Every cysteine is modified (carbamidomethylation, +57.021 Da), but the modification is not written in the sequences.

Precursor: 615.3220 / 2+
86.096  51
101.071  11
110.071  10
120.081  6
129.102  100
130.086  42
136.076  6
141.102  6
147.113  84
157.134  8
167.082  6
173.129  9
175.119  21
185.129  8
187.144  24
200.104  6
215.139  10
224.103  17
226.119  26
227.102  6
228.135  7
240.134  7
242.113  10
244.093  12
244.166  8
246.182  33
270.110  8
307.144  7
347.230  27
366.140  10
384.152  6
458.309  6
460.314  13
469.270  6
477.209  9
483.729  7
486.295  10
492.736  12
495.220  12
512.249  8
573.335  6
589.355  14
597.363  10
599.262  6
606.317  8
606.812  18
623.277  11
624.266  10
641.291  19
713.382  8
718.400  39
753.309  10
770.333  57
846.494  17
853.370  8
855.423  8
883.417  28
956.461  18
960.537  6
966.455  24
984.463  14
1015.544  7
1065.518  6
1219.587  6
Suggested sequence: KS[Phospho]RGNFITVK
Reliability: firm
PTMs: phosphorylation on S2; Elemental formula: C51H89N16O17P; Theoretical neutral mass: 1228.6329 Da; Precursor error: -2.8 ppm; Bonds covered: 4 of 9; Observed mass: 1228.629 Da
Explained peaks: {"86.096": "imm(L/I)", "120.081": "imm(F)", "129.102": "y1-H2O", "130.086": "y1-NH3", "147.113": "y1", "187.144": "internal IT-CO", "215.139": "internal IT", "246.182": "y2", "347.230": "y3", "460.314": "y4", "483.729": "b8-H2O++", "492.736": "b8++", "606.317": "parent-H2O++", "606.812": "parent-NH3++", "753.309": "b6-NH3", "770.333": "b6", "855.423": "a7", "883.417": "b7", "956.461": "a8", "966.455": "b8-H2O", "984.463": "b8", "1065.518": "b9-H2O"}

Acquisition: Species: Borreliella burgdorferi. Recorded for this sample: run type: fraction series; strain: B31-5A4; extract: total proteome, high pH reversed-phase fractionation; fraction: fraction 4.